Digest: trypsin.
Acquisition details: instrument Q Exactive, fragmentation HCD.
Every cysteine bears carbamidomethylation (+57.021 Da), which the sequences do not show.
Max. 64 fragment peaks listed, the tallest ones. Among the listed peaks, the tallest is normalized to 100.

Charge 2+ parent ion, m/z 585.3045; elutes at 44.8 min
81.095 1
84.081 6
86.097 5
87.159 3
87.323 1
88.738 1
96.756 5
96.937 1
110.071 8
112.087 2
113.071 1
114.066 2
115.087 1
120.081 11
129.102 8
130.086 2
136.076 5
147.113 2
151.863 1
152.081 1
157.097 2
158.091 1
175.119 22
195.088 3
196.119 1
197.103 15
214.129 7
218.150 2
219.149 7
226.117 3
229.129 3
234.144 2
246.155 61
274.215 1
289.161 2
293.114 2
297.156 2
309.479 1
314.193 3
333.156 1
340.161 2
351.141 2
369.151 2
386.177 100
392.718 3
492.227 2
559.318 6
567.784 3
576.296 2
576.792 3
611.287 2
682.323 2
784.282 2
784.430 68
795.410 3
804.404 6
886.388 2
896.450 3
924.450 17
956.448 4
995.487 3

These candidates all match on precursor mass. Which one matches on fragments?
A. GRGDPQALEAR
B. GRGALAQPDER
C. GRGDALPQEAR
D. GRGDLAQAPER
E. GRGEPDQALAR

A

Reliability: 99%
Peak assignments: y1 at 175.119, y2 at 246.155, y5 at 559.318, y7 at 784.430, y7++ at 392.718, b2 at 214.129, b4 at 386.177, b6 at 611.287, b7 at 682.323, b8 at 795.410, b9 at 924.450, b10 at 995.487, y1-NH3 at 158.091, y2-NH3 at 229.129, b2-H2O at 196.119, b2-NH3 at 197.103, b4-NH3 at 369.151, b7-NH3++ at 333.156, a9 at 896.450, precursor-H2O++ at 576.296, precursor-NH3++ at 576.792, int. PQ at 226.117, int. PQA at 297.156, immonium L/I at 86.097, immonium R-NH3 at 112.087